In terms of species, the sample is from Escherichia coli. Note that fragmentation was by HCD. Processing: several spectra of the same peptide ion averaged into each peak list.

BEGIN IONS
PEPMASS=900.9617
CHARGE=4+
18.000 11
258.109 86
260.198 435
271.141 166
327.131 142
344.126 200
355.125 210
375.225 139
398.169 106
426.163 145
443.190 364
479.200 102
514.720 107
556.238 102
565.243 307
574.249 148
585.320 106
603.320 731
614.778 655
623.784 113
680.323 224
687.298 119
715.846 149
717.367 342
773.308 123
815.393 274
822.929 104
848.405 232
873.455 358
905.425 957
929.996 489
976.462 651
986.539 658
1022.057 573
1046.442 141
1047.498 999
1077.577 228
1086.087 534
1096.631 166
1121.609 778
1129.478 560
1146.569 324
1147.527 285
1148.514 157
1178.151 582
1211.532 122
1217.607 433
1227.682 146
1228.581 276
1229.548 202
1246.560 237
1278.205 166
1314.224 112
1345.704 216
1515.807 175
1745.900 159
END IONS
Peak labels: [(260.198, "y2"), (375.225, "y3"), (603.320, "y5"), (717.367, "y6"), (848.405, "y7"), (905.425, "y8"), (976.462, "y9"), (1047.498, "y10"), (1146.569, "y11"), (1217.607, "y12"), (1345.704, "y13"), (1515.807, "y15"), (822.929, "y16++"), (1745.900, "y17"), (873.455, "y17++"), (929.996, "y18++"), (986.539, "y19++"), (1022.057, "y20++"), (1086.087, "y21++"), (1121.609, "y22++"), (1178.151, "y23++"), (1227.682, "y24++"), (1278.205, "y25++"), (443.190, "b5"), (773.308, "b9"), (1046.442, "b12"), (1246.560, "b14"), (1077.577, "y21-NH3++"), (355.125, "b4-NH3"), (426.163, "b5-NH3"), (1129.478, "b13-H2O"), (258.109, "int DAA"), (271.141, "int AQA"), (344.126, "int PMD")]
Suggested sequence: ANDAAGDGTTTATVLAQAIITEGLKAVAAGMNPMDLK
Probability: 99%
Next best: n/a
Chemical formula: C152H258N42O54S2; Share of listed intensity explained: 76%; Bonds covered: 24 of 36